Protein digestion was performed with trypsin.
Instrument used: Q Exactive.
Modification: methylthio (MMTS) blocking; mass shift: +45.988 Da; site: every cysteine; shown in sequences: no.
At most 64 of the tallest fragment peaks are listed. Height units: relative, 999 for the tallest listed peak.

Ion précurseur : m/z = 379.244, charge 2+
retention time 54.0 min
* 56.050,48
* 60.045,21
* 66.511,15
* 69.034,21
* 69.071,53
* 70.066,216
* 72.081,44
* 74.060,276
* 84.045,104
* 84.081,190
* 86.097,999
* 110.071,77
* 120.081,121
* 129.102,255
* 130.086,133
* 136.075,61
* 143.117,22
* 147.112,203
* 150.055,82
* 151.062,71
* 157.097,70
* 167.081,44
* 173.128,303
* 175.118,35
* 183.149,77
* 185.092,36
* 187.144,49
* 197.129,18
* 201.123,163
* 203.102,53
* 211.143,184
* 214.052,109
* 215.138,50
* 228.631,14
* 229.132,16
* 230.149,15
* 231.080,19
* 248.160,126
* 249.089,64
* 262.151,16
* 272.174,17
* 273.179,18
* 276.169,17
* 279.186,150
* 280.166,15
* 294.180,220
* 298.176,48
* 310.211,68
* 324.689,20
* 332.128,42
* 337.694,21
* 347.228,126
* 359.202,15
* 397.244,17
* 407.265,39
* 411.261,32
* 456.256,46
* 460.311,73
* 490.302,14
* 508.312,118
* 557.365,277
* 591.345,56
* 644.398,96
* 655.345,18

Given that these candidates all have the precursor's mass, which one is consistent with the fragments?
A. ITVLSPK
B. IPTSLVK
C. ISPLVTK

Answer: C

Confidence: 0.99
Interpreted peaks: 86.097 [imm. L/I]; 173.128 [a2]; 557.365 [y5]; 74.060 [imm. T]; 129.102 [y1-H2O]; 70.066 [imm. P]; 147.112 [y1]; 84.081 [imm. K-NH3]; 211.143 [int. PL]; 201.123 [b2]; 279.186 [y5++]; 130.086 [y1-NH3]; 347.228 [y3]; 248.160 [y2]; 644.398 [y6]; 183.149 [int. PL-CO]; 460.311 [y4]; 157.097 [int. SP-CO]; 310.211 [int. PLV]; 298.176 [b3]; 167.081 [int. SP-H2O]; 72.081 [imm. V]; 185.092 [int. SP]; 411.261 [b4]; 60.045 [imm. S]; 397.244 [int. SPLV]; 230.149 [y2-H2O]; 280.166 [b3-H2O]